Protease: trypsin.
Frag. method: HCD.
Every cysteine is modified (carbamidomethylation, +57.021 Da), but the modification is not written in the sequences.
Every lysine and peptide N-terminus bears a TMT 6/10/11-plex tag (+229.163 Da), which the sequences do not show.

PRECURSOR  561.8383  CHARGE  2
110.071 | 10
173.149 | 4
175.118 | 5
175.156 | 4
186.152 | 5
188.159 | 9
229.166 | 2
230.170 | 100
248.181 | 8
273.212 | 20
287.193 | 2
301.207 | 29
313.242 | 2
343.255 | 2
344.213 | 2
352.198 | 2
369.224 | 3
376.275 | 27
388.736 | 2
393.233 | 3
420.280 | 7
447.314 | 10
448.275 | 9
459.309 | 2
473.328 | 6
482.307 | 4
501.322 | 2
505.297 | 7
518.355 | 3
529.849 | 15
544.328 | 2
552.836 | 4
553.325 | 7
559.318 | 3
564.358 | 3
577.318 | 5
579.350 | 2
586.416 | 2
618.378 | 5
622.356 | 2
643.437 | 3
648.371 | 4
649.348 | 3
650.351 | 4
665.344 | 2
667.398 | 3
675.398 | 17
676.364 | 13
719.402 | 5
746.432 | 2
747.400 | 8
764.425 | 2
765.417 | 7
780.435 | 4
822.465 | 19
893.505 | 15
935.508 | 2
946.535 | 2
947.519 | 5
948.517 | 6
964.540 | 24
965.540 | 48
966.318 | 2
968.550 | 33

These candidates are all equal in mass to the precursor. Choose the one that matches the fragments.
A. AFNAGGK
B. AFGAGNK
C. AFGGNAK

AFGGNAK (C). b and y ion matches: 6 for A, 8 for B and 10 for C.

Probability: 95%
Marked peaks: cleaved tag 230.17, b1 301.21, y1 376.28, a1 273.21, y6 822.47, y5 675.40, b5 676.36, y2 447.31, b2 448.28, b6 747.40, a2 420.28, p-17^2 553.33, b3 505.30, y4 618.38, a6 719.40, a5 648.37, p-18^2 552.84, y3-17 544.33